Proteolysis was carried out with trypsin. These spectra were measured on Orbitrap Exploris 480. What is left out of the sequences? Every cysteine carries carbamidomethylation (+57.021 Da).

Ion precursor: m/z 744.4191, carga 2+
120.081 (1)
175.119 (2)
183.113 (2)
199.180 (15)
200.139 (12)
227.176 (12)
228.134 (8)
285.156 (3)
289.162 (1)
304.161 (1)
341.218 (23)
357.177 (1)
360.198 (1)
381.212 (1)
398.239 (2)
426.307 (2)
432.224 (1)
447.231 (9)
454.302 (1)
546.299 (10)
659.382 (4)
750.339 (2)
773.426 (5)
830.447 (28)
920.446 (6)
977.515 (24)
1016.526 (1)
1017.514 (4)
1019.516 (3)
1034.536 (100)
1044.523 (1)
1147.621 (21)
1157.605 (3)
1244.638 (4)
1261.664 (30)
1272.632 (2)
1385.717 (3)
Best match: LINIGFGNIVSANR
Confidence in the match: almost certain, 99%
Also possible: none
Modified residues: none
Calculated monoisotopic mass: 1486.8256 Da
Cleavages seen: 12 of 13
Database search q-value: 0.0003
Observed mass: 1486.824 Da
Peak identities:
imm. F	120.08
y1	175.12
a2	199.18
int IN-CO	200.14
b2	227.18
int IN	228.13
int NIG	285.16
y2	289.16
b3	341.22
y3	360.20
int INIG	398.24
a4	426.31
int NIGF	432.22
y4	447.23
b4	454.30
y5	546.30
y6	659.38
y7	773.43
y8	830.45
y9	977.52
y10-H2O	1016.53
y10-NH3	1017.51
y10	1034.54
y11	1147.62
y12-NH3	1244.64
y12	1261.66